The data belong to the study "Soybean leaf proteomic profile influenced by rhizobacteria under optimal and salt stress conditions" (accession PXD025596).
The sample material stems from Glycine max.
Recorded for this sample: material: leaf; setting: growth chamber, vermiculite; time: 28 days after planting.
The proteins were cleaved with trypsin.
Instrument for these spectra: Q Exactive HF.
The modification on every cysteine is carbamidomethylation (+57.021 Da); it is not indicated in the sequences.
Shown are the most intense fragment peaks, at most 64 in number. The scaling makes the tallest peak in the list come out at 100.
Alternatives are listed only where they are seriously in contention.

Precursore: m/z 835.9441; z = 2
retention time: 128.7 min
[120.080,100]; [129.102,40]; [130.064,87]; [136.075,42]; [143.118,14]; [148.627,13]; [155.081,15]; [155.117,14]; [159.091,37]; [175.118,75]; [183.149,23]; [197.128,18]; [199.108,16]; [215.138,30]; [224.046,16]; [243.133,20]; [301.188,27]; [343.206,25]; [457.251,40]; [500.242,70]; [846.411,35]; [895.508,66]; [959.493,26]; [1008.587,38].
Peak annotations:
- y1, 175.118
- y3, 343.206
- y4, 457.251
- y7, 846.411
- y8, 959.493
Top hit: DAIEAVLLM[Oxidation]IENPAR (confidence 0.90)
Elemental formula: C72H123N19O24S
Mass error: +1.6 ppm
Bonds covered: 5 of 14
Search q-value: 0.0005
Residues the ladder does not order: D1-L7, M9-E11, P13-A14